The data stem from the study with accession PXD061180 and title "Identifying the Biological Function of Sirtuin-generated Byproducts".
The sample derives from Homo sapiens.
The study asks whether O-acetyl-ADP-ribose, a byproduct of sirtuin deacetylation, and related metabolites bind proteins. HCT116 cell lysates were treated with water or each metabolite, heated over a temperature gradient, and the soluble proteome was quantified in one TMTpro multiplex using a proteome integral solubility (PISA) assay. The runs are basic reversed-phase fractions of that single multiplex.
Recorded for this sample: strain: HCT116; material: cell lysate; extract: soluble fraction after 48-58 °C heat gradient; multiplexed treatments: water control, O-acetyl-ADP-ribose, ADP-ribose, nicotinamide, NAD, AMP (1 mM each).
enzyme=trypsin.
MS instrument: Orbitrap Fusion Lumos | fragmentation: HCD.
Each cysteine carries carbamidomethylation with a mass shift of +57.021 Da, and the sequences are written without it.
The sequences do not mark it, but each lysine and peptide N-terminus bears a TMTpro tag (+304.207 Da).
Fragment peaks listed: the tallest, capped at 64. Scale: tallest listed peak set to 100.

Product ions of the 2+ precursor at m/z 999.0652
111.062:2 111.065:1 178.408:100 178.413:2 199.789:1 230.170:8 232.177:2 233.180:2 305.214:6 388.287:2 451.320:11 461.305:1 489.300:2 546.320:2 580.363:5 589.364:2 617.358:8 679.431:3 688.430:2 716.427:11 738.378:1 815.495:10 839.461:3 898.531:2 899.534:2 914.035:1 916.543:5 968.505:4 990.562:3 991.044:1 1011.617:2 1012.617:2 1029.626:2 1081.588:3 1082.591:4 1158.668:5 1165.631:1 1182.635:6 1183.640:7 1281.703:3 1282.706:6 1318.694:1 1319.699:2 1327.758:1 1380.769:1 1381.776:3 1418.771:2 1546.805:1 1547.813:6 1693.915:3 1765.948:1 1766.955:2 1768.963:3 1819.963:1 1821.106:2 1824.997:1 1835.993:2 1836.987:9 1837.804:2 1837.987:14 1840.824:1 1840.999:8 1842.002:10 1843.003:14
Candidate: PSGAVVTLECVEK
ID confidence: confident, 99%
PTMs: only the fixed ones; Precursor error: -0.1 ppm; Bonds covered: 11 of 12; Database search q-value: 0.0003; Species: Homo sapiens
Annotated peaks: cleaved tag (305.214), y1 (451.320), a2 (461.305), b2 (489.300), b3 (546.320), y2 (580.363), a4 (589.364), b4 (617.358), y3 (679.431), a5 (688.430), b5 (716.427), b6 (815.495), y4 (839.461), b7-H2O (898.531), b7-H2O M+1 (899.534), b7 (916.543), y5 (968.505), b8-H2O (1011.617), b8-H2O M+1 (1012.617), b8 (1029.626), y6 (1081.588), b9 (1158.668), y7 (1182.635), y7 M+1 (1183.640), y8 (1281.703), b10 (1318.694), y9 (1380.769), b12 (1546.805)